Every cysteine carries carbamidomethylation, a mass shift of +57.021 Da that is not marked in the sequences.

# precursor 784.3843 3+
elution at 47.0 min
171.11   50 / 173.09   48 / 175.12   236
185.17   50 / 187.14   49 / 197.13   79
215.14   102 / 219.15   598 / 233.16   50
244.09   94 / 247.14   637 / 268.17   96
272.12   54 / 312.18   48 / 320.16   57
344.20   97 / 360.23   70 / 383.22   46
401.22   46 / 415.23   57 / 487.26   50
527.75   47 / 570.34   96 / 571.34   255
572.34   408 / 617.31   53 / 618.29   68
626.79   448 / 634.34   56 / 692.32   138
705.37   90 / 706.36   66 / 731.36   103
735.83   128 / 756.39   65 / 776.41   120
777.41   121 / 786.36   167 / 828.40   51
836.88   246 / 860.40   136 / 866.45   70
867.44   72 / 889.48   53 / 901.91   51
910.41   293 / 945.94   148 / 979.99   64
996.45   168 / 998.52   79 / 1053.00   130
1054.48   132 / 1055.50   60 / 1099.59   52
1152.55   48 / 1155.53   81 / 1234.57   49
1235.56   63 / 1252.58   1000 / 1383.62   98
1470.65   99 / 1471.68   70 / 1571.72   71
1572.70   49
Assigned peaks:
175.12	y1
312.18	y2
383.22	y3
617.31	y5
731.36	y6
860.40	y7
1054.48	y9
527.75	y9++
1155.53	y10
1252.58	y11
626.79	y11++
1383.62	y12
692.32	y12++
1470.65	y13
735.83	y13++
1571.72	y14
786.36	y14++
836.88	y15++
910.41	y16++
945.94	y17++
996.45	y18++
1053.00	y19++
247.14	b2
360.23	b3
1234.57	y11-H2O
1235.56	y11-NH3
901.91	y16-NH3++
219.15	a2
173.09	internal-TA
187.14	internal-LT-CO
197.13	internal-LT-H2O
215.14	internal-LT
244.09	internal-EN
320.16	internal-TAF
Putative peptide: VFLTAFTTSMPTGHENSFAHR, fairly high
Mods: none; Precursor mass error: +6.2 ppm; Intensity explained: 70%; Backbone bonds with an ion: 17 of 20; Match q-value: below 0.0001; Protein: Type I-E CRISPR-associated protein Cas7/Cse4/CasC (FRAAL0455, Q0RTG8); Measured neutral mass: 2350.131 Da; Order not shown by the fragments: V1-F2, G13-H14, S17-F18

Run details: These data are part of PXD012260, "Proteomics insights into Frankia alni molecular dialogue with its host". The specimen is from Frankia alni ACN14a. Protein digestion was performed with trypsin. The data come from Q Exactive.